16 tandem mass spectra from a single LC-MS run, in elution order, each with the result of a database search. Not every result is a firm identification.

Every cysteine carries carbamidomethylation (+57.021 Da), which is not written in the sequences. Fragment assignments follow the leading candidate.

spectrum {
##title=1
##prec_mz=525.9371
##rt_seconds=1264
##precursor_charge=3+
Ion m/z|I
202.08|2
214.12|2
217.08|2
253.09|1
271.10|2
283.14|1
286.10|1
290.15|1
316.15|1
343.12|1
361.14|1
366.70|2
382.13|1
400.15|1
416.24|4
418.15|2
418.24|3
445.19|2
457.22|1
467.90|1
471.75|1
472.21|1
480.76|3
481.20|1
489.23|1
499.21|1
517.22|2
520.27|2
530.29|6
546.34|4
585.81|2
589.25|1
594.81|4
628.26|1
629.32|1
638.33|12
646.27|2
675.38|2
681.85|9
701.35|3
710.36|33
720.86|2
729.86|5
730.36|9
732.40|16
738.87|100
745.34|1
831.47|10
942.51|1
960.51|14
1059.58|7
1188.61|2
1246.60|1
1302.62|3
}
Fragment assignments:
290.15: y2 +DR
418.24: y3 +K
546.34: y4 +K
675.38: y5 +E
732.40: y6 +G
366.70: y6 2+
831.47: y7 +V
416.24: y7 2+
960.51: y8 +E
480.76: y8 2+
1059.58: y9 +V
530.29: y9 2+
1188.61: y10 +E
594.81: y10 2+
638.33: y11 2+ +S
681.85: y12 2+ +S
710.36: y13 2+ +G
738.87: y14 2+ +G
214.12: b3 +VGG
517.22: b6 +SSE
745.34: b8 +VE
701.35: b14 2+
471.75: y8-H2O 2+
585.81: y10-H2O 2+
629.32: y11-H2O 2+
729.86: y14-H2O 2+
283.14: b4-H2O
499.21: b6-H2O
489.23: a6
202.08: GGS internal
217.08: SE internal
316.15: SEV internal
361.14: GSSE internal
445.19: SEVE internal
Best hit: VGGSSEVEVGEKKDR
ID confidence: 0.99
Not ruled out: none found
PTMs: none
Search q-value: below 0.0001
Source protein: Mitochondrial heat shock protein 60-like protein (CTHT_0006080, G0RYB3)
Species: Chaetomium thermophilum
Precursor neutral mass: 1574.789 Da
Order taken from the database: none

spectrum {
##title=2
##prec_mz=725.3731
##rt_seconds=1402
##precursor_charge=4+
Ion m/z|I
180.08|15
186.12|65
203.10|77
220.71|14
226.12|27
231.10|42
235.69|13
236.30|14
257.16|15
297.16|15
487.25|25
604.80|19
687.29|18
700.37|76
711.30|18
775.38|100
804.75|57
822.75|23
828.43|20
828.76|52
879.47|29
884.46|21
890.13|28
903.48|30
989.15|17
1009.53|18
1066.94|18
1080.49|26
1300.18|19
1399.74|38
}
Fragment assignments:
775.38: y7
903.48: y8 +K
1399.74: y13
700.37: y13 2+
879.47: y16 2+ +TEK
804.75: y22 3+
828.43: y23 3+ +A
890.13: y25 3+ +GK
231.10: b2 +TE
487.25: b5 +GKA
203.10: a2
186.12: GK internal
226.12: PQ internal
257.16: GKA internal
297.16: APQ internal
828.76: y23 3+ M+1
Best hit: TEGKAPQQSDVTEKPTAQVKPAETTEK
ID confidence: 0.90
Not ruled out: none found
PTMs: none
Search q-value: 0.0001
Source protein: Ribosomal protein bL31m N-terminal domain-containing protein (CTHT_0068300, G0SH12)
Species: Chaetomium thermophilum
Precursor neutral mass: 2897.463 Da
Order taken from the database: T1-E2, G3-K4, P6-V11, T12-K14, P15-V19, P21-K27

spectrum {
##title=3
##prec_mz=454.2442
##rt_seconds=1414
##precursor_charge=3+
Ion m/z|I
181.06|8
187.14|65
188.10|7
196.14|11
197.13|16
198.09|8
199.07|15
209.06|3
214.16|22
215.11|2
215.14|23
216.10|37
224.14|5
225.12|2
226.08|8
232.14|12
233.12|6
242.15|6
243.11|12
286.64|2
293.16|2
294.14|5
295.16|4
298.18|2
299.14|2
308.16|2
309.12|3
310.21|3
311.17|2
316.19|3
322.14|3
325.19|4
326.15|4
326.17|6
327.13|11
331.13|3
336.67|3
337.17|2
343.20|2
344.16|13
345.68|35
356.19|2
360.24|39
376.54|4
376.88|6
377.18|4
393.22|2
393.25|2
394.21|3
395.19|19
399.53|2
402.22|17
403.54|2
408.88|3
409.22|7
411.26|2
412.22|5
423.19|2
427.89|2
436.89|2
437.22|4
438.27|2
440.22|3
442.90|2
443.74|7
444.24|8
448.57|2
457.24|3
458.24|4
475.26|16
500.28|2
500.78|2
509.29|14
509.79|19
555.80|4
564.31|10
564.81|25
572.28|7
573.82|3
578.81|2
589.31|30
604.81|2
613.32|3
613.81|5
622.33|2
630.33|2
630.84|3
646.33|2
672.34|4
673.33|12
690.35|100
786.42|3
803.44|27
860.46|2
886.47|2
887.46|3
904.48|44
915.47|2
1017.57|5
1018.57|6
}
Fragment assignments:
232.14: y2 +GR
360.24: y3 +K
475.26: y4 +D
589.31: y5 +N
295.16: y5 2+
690.35: y6 +T
345.68: y6 2+
803.44: y7 +I
402.22: y7 2+
904.48: y8 +T
1017.57: y9 +I
509.29: y9 2+
216.10: b2 +TN
344.16: b3 +Q
457.24: b4 +I
215.11: y2-NH3
458.24: y4-NH3
572.28: y5-NH3
286.64: y5-NH3 2+
672.34: y6-H2O
673.33: y6-NH3
336.67: y6-H2O 2+
337.17: y6-NH3 2+
786.42: y7-NH3
393.22: y7-H2O 2+
887.46: y8-NH3
443.74: y8-H2O 2+
500.28: y9-H2O 2+
564.31: y10-H2O 2+
564.81: y10-NH3 2+
198.09: b2-H2O
199.07: b2-NH3
326.15: b3-H2O
327.13: b3-NH3
440.22: b4-NH3
188.10: a2
448.57: p-NH3 3+
187.14: IT-CO internal
197.13: IT-H2O internal
214.16: QI-CO internal
215.14: IT internal
242.15: QI internal
243.11: NQ internal
298.18: TIT-H2O internal
316.19: TIT internal
325.19: QIT-H2O internal
331.13: TND internal
343.20: QIT internal
356.19: NQI internal
444.24: y8-H2O 2+ M+1
500.78: y9-H2O 2+ M+1
1018.57: y9 M+1
Best hit: TNQITITNDKGR
ID confidence: 0.99
Not ruled out: none found
PTMs: none
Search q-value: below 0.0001
Source protein: Heat shock protein 70-like protein (CTHT_0007430, G0RYP6)
Species: Chaetomium thermophilum
Precursor neutral mass: 1359.711 Da
Order taken from the database: T1-N2, G11-R12

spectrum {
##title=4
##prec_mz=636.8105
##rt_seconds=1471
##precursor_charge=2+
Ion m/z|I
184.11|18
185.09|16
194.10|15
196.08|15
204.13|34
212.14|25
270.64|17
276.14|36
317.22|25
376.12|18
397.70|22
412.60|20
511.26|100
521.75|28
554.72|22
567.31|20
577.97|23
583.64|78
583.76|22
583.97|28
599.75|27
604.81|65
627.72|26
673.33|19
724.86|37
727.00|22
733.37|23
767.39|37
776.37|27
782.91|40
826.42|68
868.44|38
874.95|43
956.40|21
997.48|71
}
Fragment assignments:
204.13: y2 +GK
317.22: y3 +L
567.31: y5 +SY
767.39: y7 +AE
868.44: y8 +T
997.48: y9 +E
276.14: b2 +M[Oxidation]K
956.40: b8
212.14: b2-CH4SO
604.81: p-CH4SO 2+
Best hit: M[Oxidation]KETAESYLGK
ID confidence: 0.99
Not ruled out: none found
PTMs: oxidation on M1
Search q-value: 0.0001
Source protein: Endoplasmic reticulum chaperone BiP (CTHT_0044200, G0S916)
Species: Chaetomium thermophilum
Precursor neutral mass: 1271.606 Da
Order taken from the database: M1-K2, A5-E6, S7-Y8, G10-K11

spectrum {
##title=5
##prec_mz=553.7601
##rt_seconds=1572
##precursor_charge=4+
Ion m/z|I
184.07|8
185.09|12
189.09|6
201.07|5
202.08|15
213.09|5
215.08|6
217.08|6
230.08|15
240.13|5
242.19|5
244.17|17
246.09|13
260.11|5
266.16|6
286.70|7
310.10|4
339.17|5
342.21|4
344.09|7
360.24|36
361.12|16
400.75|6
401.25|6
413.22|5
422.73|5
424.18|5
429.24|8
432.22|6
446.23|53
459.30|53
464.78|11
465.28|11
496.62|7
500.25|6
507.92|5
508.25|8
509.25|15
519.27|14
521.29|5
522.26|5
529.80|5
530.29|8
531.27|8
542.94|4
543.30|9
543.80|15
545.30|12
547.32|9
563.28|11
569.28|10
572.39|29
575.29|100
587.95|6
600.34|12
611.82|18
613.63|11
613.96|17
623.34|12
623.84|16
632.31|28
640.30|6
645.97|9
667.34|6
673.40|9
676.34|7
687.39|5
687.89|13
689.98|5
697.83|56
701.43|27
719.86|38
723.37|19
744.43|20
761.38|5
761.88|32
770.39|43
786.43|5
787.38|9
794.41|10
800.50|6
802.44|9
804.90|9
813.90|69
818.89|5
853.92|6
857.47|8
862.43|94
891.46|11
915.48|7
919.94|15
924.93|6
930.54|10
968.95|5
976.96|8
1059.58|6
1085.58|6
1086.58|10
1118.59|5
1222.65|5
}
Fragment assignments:
432.22: y3 +QER
545.30: y4 +L
673.40: y5 +K
802.44: y6 +E
930.54: y7 +K
1059.58: y8 +E
530.29: y8 2+
1222.65: y9 +Y
611.82: y9 2+
676.34: y10 2+ +E
719.86: y11 2+ +S
770.39: y12 2+ +T
813.90: y13 2+ +S
542.94: y13 3+
862.43: y14 2+ +P
575.29: y14 3+
919.94: y15 2+ +D
613.63: y15 3+
976.96: y16 2+ +N
260.11: b3 +GAM
521.29: y8-H2O 2+
667.34: y10-H2O 2+
761.38: y12-H2O 2+
761.88: y12-NH3 2+
804.90: y13-H2O 2+
853.92: y14-NH3 2+
361.12: MND internal
613.96: y15 3+ M+1
Best hit: GAMNDPSTSEYEKEKLQER
ID confidence: 0.99
Not ruled out: none found
PTMs: none
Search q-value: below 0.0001
Source protein: Mitochondrial heat shock protein 60-like protein (CTHT_0006080, G0RYB3)
Species: Chaetomium thermophilum
Precursor neutral mass: 2211.011 Da
Order taken from the database: G1-M3, Q17-R19

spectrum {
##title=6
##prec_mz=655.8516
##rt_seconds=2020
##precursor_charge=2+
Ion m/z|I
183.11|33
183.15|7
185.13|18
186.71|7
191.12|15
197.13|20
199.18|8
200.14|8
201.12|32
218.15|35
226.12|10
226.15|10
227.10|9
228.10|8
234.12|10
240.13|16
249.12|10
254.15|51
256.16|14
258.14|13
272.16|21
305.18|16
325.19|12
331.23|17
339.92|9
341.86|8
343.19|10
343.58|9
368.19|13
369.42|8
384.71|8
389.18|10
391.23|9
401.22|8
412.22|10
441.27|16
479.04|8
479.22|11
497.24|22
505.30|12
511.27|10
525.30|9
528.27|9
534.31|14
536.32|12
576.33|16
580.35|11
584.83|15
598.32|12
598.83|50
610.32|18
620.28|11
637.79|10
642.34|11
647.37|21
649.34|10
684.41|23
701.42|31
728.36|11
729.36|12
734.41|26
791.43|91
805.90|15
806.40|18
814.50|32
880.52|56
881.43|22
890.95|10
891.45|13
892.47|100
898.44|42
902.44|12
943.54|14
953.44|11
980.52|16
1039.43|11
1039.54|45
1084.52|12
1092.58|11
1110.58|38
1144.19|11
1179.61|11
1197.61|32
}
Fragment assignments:
218.15: y2 +AK
305.18: y3 +S
505.30: y5 +SL
576.33: y6 +A
647.37: y7 +A
791.43: y9 +GS
892.47: y10 +T
1039.54: y11 +F
1110.58: y12 +A
1197.61: y13 +S
201.12: b2 +IS
272.16: b3 +A
806.40: b9
200.14: y2-H2O
511.27: y11-H2O 2+
183.11: b2-H2O
254.15: b3-H2O
401.22: b4-H2O
249.12: FT internal
343.19: AASL internal
Best hit: ISAFTGSAASLSAK
ID confidence: 0.99
Not ruled out: none found
PTMs: none
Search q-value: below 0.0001
Source protein: Senescence domain-containing protein (CTHT_0037910, G0S883)
Species: Chaetomium thermophilum
Precursor neutral mass: 1309.689 Da
Order taken from the database: G6-S7, S10-L11, A13-K14

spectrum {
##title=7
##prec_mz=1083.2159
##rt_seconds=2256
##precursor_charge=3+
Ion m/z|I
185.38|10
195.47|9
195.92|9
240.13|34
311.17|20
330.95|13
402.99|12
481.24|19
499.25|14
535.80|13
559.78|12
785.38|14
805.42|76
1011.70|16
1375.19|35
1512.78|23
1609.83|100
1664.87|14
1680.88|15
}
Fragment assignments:
1512.78: y13
1609.83: y14 +P
805.42: y14 2+
1680.88: y15 +A
1375.19: y29 2+
499.25: b6
481.24: b6-H2O
240.13: PAA internal
311.17: PAAA internal
Best hit: TSPAAAPSAASASAAAAAAAAPPPFNETPEQKVAR
ID confidence: 0.60
Not ruled out: none found
Precursor neutral mass: 3246.626 Da

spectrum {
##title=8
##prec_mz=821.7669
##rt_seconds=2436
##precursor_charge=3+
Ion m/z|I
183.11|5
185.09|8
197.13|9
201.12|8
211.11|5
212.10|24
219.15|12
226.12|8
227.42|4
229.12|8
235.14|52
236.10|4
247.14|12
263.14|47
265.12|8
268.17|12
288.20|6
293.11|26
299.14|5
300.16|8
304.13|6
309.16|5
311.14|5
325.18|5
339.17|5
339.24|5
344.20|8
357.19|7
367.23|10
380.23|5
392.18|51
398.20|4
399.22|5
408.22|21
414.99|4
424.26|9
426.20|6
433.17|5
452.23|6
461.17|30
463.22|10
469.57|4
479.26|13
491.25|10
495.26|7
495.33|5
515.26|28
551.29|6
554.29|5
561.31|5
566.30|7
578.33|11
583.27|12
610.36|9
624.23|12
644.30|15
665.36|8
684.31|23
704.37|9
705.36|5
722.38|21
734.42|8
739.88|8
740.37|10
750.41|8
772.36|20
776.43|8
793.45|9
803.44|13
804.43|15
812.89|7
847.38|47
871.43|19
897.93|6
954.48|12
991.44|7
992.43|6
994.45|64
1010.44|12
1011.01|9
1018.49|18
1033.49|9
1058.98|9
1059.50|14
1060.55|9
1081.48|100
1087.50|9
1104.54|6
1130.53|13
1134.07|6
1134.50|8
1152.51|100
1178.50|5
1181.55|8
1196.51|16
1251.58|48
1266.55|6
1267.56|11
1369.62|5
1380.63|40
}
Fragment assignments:
288.20: y2 +LR
1033.49: y9
1130.53: y10 +P
897.93: y16 2+
954.48: y17 2+ +L
1011.01: y18 2+ +I
1060.55: y19 2+ +V
1134.07: y20 2+ +F
197.13: b2 +VP
344.20: b3 +F
Best hit: VPFVILGNKIDHPDAVSEDELR
ID confidence: 0.90
Not ruled out: none found
PTMs: none
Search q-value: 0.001
Source protein: Small COPII coat GTPase SAR1 (CTHT_0024190, G0S5B2)
Species: Chaetomium thermophilum
Precursor neutral mass: 2462.279 Da
Order taken from the database: V1-P2, G7-H12, D14-E20, L21-R22
Likely interfering peptide: VYEVASFYTMYNR (2+), giving b2 263.14, b3 392.18, y3 452.23, b4 491.25, y4 583.27, y5 684.31, y6 847.38, y7 994.45, y8 1081.48, y9 1152.51, y10 1251.58, y11 1380.63

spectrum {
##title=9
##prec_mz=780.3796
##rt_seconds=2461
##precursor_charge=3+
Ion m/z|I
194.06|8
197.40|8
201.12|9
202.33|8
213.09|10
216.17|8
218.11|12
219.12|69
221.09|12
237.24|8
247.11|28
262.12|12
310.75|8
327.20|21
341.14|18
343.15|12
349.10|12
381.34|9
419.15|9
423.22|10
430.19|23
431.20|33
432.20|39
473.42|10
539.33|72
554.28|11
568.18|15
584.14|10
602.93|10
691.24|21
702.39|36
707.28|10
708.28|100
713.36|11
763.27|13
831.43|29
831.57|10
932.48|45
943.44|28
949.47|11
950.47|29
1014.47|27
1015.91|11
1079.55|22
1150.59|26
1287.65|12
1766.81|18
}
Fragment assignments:
539.33: y5
702.39: y6 +Y
831.43: y7 +E
932.48: y8 +T
1079.55: y9 +F
1150.59: y10 +A
1766.81: y15
247.11: b2 +M[Oxidation]V
219.12: a2
327.20: PTK internal
Best hit: M[Oxidation]VPTKPMCVEAFTEYPPLGR
ID confidence: 0.90
Not ruled out: none found
PTMs: oxidation on M1
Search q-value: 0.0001
Source protein: Elongation factor 1-alpha (CTHT_0012210, G0S136)
Species: Chaetomium thermophilum
Precursor neutral mass: 2338.117 Da
Order taken from the database: M1-V2, P3-K5, P6-E10, P16-R20

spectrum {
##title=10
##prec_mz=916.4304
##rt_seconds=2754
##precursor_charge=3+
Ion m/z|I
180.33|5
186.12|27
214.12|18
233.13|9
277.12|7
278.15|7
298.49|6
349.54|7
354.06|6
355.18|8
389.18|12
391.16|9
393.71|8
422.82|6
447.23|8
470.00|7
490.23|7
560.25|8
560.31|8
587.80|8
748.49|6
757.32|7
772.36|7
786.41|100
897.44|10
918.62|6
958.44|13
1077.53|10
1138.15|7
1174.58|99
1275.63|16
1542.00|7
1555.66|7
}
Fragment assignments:
447.23: y4
560.31: y5 +I
786.41: y7 +PE
393.71: y7 2+
1077.53: y9 +YQ
1174.58: y10 +P
587.80: y10 2+
1275.63: y11 +T
214.12: b2 +NV
490.23: b4 +FE
772.36: b7 +NPA
958.44: b8 +W
897.44: y8-NH3
186.12: a2
277.12: FE internal
355.18: PAW internal
389.18: PYQ internal
391.16: FEN internal
Best hit: NVFENPAWYTSYTPYQPEISQGR
ID confidence: 0.90
Not ruled out: none found
PTMs: none
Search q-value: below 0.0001
Source protein: Glycine cleavage system P protein (CTHT_0010930, G0S0R1)
Species: Chaetomium thermophilum
Precursor neutral mass: 2746.269 Da
Order taken from the database: N1-V2, F3-E4, N5-A7, Y9-Y12, Y15-Q16, P17-E18, S20-R23

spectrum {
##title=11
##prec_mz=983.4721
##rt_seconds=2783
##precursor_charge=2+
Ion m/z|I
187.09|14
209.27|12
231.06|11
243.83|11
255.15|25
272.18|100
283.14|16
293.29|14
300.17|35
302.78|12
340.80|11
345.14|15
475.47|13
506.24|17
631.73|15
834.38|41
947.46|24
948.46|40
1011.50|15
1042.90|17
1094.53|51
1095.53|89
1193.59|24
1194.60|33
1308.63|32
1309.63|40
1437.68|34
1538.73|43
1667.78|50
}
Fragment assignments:
506.24: y4
834.38: y7 +AEQ
947.46: y8 +L
1094.53: y9 +F
1193.59: y10 +V
1308.63: y11 +D
300.17: b2 +WI
272.18: a2
345.14: TQD internal
1194.60: y10 M+1
1309.63: y11 M+1
Best hit: WIETQDVFLAEQMAER
ID confidence: 0.90
Not ruled out: none found
PTMs: none
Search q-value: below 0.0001
Source protein: Fatty acid synthase subunit alpha (CTHT_0037740, G0S866)
Species: Chaetomium thermophilum
Precursor neutral mass: 1964.930 Da
Order taken from the database: W1-I2, E3-Q5, A10-Q12, M13-R16

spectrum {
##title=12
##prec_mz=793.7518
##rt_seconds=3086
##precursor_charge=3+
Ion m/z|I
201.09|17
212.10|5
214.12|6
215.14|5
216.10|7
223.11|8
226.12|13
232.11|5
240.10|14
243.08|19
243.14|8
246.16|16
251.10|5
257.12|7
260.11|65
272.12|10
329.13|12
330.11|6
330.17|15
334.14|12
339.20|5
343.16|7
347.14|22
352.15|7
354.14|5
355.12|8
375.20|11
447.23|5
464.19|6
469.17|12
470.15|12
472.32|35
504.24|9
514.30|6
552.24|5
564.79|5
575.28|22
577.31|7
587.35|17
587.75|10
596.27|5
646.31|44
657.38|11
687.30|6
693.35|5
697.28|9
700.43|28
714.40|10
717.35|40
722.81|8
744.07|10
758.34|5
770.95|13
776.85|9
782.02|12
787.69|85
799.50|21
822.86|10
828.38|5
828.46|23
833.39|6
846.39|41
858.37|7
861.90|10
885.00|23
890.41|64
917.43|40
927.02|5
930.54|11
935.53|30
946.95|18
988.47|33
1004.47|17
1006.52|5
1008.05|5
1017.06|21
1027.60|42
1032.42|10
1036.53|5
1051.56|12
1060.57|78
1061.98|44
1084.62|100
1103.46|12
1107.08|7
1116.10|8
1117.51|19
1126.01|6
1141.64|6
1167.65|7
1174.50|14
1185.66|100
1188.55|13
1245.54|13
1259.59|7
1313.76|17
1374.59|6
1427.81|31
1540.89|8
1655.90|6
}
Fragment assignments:
472.32: y4
587.35: y5 +D
700.43: y6 +L
799.50: y7 +V
930.54: y8 +M
1027.60: y9 +P
514.30: y9 2+
1084.62: y10 +G
1185.66: y11 +T
1313.76: y12 +K
657.38: y12 2+
1427.81: y13 +N
714.40: y13 2+
1540.89: y14 +L
770.95: y14 2+
1655.90: y15 +D
828.46: y15 2+
885.00: y16 2+ +L
935.53: y17 2+ +T
1017.06: y18 2+ +Y
1060.57: y19 2+ +S
260.11: b2 +MQ
347.14: b3 +S
1167.65: y11-H2O
927.02: y17-NH3 2+
1008.05: y18-H2O 2+
1051.56: y19-H2O 2+
1116.10: y20-NH3 2+
243.08: b2-NH3
329.13: b3-H2O
330.11: b3-NH3
232.11: a2
215.14: TL internal
216.10: QS internal
223.11: SY-CO internal
243.14: NK internal
251.10: SY internal
330.17: TLD internal
334.14: SYT-H2O internal
343.16: DLN internal
352.15: SYT internal
Best hit: MQSYTLDLNKTGPMVLDALLR
ID confidence: 0.99
Not ruled out: none found
PTMs: none
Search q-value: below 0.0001
Source protein: Succinate dehydrogenase [ubiquinone] iron-sulfur subunit, mitochondrial (CTHT_0054850, G0SBU7)
Species: Chaetomium thermophilum
Precursor neutral mass: 2378.234 Da
Order taken from the database: M1-Q2, A18-R21

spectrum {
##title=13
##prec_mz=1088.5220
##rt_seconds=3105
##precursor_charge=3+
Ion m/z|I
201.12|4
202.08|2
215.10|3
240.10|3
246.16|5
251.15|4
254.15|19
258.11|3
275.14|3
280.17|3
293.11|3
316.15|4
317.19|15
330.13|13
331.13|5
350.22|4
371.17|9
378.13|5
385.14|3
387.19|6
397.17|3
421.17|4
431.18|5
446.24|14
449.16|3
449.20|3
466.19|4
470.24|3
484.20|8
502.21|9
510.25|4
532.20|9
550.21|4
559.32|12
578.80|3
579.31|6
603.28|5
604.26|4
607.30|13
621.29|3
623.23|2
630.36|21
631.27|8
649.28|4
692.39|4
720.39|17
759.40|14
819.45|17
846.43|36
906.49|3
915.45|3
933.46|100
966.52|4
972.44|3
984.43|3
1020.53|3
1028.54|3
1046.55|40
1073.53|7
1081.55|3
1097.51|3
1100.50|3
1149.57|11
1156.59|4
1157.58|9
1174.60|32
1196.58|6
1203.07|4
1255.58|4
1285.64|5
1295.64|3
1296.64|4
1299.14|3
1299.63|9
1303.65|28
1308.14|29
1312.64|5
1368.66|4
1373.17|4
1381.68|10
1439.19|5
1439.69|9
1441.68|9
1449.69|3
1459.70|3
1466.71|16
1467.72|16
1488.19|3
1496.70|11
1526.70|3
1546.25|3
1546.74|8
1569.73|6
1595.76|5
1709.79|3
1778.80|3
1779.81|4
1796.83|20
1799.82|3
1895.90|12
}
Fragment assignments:
246.16: y2 +AR
317.19: y3 +A
446.24: y4 +E
559.32: y5 +L
280.17: y5 2+
630.36: y6 +A
759.40: y7 +E
846.43: y8 +S
933.46: y9 +S
1046.55: y10 +L
1174.60: y11 +Q
1303.65: y12 +E
1466.71: y13 +Y
1595.76: y14 +E
1709.79: y15 +N
1796.83: y16 +S
1895.90: y17 +V
1073.53: y19 2+ +HL
1203.07: y21 2+ +CV
1308.14: y23 2+ +PL
1381.68: y24 2+ +F
1439.19: y25 2+ +D
1496.70: y26 2+ +D
1546.25: y27 2+ +V
387.19: b4
502.21: b5 +D
649.28: b6 +F
1255.58: b11
1368.66: b12 +L
1467.72: b13 +V
915.45: y9-H2O
1028.54: y10-H2O
1156.59: y11-H2O
1157.58: y11-NH3
578.80: y11-H2O 2+
1285.64: y12-H2O
1778.80: y16-H2O
1299.14: y23-H2O 2+
1299.63: y23-NH3 2+
1373.17: y24-NH3 2+
1488.19: y26-NH3 2+
254.15: b3-H2O
484.20: b5-H2O
631.27: b6-H2O
1100.50: b10-H2O
972.44: b17-NH3 2+
621.29: a6
201.12: TV internal
202.08: SN internal
215.10: VD internal
240.10: EQ-H2O internal
251.15: HL internal
258.11: EQ internal
293.11: EY internal
316.15: TVD internal
330.13: VDD internal
331.13: SNE internal
350.22: VHL internal
371.17: PLC internal
378.13: DDF internal
397.17: CVH internal
421.17: YEQ internal
431.18: TVDD internal
470.24: PLCV internal
510.25: LCVH internal
550.21: EYEQ internal
607.30: PLCVH internal
720.39: PLCVHL internal
1439.69: y25 2+ M+1
1546.74: y27 2+ M+1
1779.81: y16-H2O M+1
Best hit: ATVDDFPLCVHLVSNEYEQLSSEALEAAR
ID confidence: 0.99
Not ruled out: none found
PTMs: only the fixed ones
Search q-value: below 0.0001
Source protein: 60S ribosomal protein L10-like protein (CTHT_0063830, G0SEI1)
Species: Chaetomium thermophilum
Precursor neutral mass: 3262.544 Da
Order taken from the database: A1-T2, P7-L8, C9-V10, A28-R29

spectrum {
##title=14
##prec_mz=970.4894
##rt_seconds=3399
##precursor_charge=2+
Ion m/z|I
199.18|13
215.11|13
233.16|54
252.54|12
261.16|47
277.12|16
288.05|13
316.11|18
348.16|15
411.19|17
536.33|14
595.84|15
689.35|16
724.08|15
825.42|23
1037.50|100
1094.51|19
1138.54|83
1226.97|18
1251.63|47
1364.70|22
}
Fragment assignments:
825.42: y7
1037.50: y9 +PD
1138.54: y10 +T
1251.63: y11 +L
1364.70: y12 +L
261.16: b2 +LF
689.35: b6
233.16: a2
277.12: FE internal
316.11: EAD internal
348.16: FEA internal
Best hit: LFEADLLTPDSFLEAMK
ID confidence: 0.90
Not ruled out: none found
PTMs: none
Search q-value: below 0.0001
Source protein: NAD-dependent epimerase/dehydratase domain-containing protein (CTHT_0049530, G0SBA6)
Species: Chaetomium thermophilum
Precursor neutral mass: 1938.964 Da
Order taken from the database: L1-F2, E3-D5, P9-D10, S11-K17

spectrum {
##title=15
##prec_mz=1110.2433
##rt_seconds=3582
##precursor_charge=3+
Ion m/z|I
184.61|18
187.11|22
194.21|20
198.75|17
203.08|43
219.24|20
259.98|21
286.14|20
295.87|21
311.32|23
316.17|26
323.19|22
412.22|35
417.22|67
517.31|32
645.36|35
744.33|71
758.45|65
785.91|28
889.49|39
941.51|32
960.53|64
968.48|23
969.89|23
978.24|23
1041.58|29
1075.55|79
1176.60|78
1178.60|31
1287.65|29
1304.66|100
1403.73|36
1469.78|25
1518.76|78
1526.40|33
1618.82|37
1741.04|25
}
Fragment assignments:
517.31: y4
645.36: y5 +Q
758.45: y6 +L
889.49: y7 +M
960.53: y8 +A
1075.55: y9 +D
1176.60: y10 +T
1304.66: y11 +Q
1403.73: y12 +V
1518.76: y13 +D
203.08: b2 +AM
316.17: b3 +L
417.22: b4 +T
941.51: b9
286.14: TPS internal
412.22: PSNI internal
Best hit: AMLTPSNILVLDEATAAVDVQTDAMLQQTLR
ID confidence: 0.90
Not ruled out: none found
PTMs: none
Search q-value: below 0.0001
Source protein: Putative resistance protein (CTHT_0025910, G0S691)
Species: Chaetomium thermophilum
Precursor neutral mass: 3327.708 Da
Order taken from the database: A1-M2, P5-L9, V10-V18, Q28-R31

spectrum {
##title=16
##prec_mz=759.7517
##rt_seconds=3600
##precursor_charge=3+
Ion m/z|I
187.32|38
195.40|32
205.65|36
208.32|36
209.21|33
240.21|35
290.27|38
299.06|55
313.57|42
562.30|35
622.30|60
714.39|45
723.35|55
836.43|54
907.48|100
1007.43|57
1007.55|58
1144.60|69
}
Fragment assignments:
622.30: y6
723.35: y7 +T
836.43: y8 +L
907.48: y9 +A
714.39: b7
1144.60: b11
Best hit: LALEMGVPIYGILALTTTASDK
ID confidence: 0.90
Not ruled out: none found
PTMs: none
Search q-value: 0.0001
Source protein: Fatty acid synthase subunit alpha (CTHT_0037740, G0S866)
Species: Chaetomium thermophilum
Precursor neutral mass: 2276.233 Da
Order taken from the database: L1-V7, P8-G11, T17-K22

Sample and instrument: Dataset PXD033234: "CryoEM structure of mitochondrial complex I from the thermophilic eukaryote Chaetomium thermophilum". Sample source (organism): Thermochaetoides thermophila. Purified complex I reduced with TCEP, alkylated with IAA, digested on S-Trap, C18 desalted; nanoLC on 50 cm C18 column, 45 min gradient, Orbitrap Fusion Lumos data-dependent HCD. Recorded for this sample: material: purified mitochondrial complex I. The sample was digested using trypsin. Run on Orbitrap Fusion Lumos, fragmented with HCD.